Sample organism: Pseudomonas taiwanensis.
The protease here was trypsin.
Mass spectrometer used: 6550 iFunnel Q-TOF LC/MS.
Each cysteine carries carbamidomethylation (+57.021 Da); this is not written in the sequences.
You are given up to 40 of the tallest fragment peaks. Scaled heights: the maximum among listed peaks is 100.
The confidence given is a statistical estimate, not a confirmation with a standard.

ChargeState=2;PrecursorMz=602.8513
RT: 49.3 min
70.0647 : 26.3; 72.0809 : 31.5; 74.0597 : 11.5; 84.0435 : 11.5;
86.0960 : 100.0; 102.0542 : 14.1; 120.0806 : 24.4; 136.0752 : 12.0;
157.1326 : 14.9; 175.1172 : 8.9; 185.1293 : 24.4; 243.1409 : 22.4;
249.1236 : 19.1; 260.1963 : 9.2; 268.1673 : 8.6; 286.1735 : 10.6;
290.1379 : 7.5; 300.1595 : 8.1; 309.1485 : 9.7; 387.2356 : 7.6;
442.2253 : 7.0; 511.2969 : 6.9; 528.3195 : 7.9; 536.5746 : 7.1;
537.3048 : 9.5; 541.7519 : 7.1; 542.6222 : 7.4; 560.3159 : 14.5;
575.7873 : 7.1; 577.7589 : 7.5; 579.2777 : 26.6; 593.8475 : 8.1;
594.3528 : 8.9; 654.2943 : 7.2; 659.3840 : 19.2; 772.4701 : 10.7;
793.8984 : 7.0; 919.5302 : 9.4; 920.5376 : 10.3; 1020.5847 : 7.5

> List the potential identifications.
#1 IATFLVNLSAR: 0.99

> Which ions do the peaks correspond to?
- 86.0960: imm(L/I)
- 72.0809: imm(V)
- 120.0806: imm(F)
- 185.1293: b2
- 659.3840: y6
- 249.1236: int(TF)
- 157.1326: a2
- 560.3159: y5
- 74.0597: imm(T)
- 772.4701: y7
- 286.1735: b3
- 920.5376: y8 M+1
- 537.3048: y10-H2O++
- 919.5302: y8
- 175.1172: y1
- 594.3528: parent-NH3++
- 268.1673: b3-H2O
- 593.8475: parent-H2O++
- 528.3195: b5-H2O
- 1020.5847: y9

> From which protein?
Fumarate/nitrate reduction transcriptional regulator Fnr (fnr, A0ABR6VBY0), residues 165 to 175.

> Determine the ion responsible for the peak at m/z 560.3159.
The signal at m/z 560.3159 corresponds to y5, namely the last 5 residues (NLSAR), charge 1+.

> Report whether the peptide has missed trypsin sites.
No.

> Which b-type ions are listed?
b2 and b3.